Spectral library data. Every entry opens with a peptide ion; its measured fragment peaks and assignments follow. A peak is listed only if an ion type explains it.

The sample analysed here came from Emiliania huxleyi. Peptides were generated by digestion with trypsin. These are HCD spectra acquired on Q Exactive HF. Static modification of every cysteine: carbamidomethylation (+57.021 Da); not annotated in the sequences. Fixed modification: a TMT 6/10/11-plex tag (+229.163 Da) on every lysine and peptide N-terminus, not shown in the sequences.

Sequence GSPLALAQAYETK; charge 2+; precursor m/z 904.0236
101.071 : 2 <Imm-Q>
102.055 : 3 <Imm-E>
136.076 : 15 <Imm-Y>
230.170 : 100 <cleaved tag>
259.197 : 4 <a1>
282.182 : 7 <internal-PLA>
287.192 : 19 <b1>
346.229 : 19 <a2>
374.224 : 25 <b2>
376.276 : 30 <y1>
477.324 : 21 <y2>
556.366 : 16 <a4>
584.360 : 20 <b4>
588.355 : 9 <y3-H2O>
606.366 : 5 <y3>
627.402 : 8 <a5>
655.398 : 27 <b5>
740.486 : 3 <a6>
768.483 : 6 <b6>
769.431 : 7 <y4>
839.518 : 5 <b7>
840.465 : 6 <y5>
951.496 : 4 <y6-NH3>
967.577 : 6 <b8>
1038.612 : 2 <b9>
1039.561 : 8 <y7>
Match probability: 99%

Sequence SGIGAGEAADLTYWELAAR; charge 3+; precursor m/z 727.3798
102.056 : 10 <Imm-E>
136.076 : 28 <Imm-Y>
158.093 : 8 <y1-NH3>
159.092 : 23 <Imm-W>
175.119 : 26 <y1>
230.171 : 100 <cleaved tag>
246.156 : 13 <y2>
258.109 : 15 <internal-AGE>
317.193 : 10 <y3>
317.203 : 6 <b1>
374.224 : 7 <b2>
430.277 : 14 <y4>
459.313 : 10 <a3>
487.308 : 24 <b3>
544.330 : 24 <b4>
559.320 : 8 <y5>
587.373 : 8 <a5>
615.367 : 34 <b5>
672.389 : 29 <b6>
745.400 : 12 <y6>
801.431 : 25 <b7>
872.467 : 6 <b8>
908.464 : 7 <y7>
1058.535 : 6 <b10>
Match probability: 99%